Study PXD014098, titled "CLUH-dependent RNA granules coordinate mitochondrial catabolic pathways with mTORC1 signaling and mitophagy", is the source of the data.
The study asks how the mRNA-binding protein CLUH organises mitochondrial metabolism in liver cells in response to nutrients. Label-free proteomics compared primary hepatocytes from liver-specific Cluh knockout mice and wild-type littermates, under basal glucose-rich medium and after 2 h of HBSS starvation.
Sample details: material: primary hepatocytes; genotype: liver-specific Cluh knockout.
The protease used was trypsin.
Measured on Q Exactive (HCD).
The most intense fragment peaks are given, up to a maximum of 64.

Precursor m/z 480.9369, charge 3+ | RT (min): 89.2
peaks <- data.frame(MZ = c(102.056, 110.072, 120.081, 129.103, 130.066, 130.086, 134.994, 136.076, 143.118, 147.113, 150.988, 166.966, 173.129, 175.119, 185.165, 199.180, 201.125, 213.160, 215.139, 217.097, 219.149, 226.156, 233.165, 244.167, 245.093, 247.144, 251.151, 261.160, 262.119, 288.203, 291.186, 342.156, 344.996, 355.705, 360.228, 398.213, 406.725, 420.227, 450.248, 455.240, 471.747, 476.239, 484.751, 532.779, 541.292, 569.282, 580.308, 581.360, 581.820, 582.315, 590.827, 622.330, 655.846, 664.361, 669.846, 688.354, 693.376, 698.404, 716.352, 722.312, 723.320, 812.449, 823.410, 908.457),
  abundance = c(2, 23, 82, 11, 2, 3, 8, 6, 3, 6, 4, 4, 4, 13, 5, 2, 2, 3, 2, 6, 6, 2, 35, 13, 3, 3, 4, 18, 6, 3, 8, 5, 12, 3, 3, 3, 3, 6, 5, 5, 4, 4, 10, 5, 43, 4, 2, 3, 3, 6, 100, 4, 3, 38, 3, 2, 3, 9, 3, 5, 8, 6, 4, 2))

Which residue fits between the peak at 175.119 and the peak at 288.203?
Here the gap is 113.084, a match for leucine or isoleucine (L/I) with its residue mass of 113.084.

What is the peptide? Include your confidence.
1. LFVLEEEHRIR	0.99

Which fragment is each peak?
590.827: y9 2+; 120.081: Imm-F; 541.292: y8 2+; 664.361: y10 2+; 233.165: a2; 110.072: Imm-H; 261.160: b2; 175.119: y1; 484.751: y7 2+; 291.186: y4 2+; 219.149: internal FV-CO; 582.315: y9-NH3 2+; 420.227: y6 2+; 532.779: y8-NH3 2+; 185.165: internal VL-CO; 476.239: y7-NH3 2+; 581.360: y4; 247.144: internal FV; 355.705: y5 2+; 581.820: y9-H2O 2+; 693.376: y5-NH3; 360.228: b3; 655.846: y10-NH3 2+; 288.203: y2; 213.160: internal VL; 102.056: Imm-E

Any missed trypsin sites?
missed=1; after R9.

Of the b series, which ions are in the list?
b2 and b3.

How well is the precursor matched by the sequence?
Theoretical m/z 480.9368; mass error +0.3 ppm.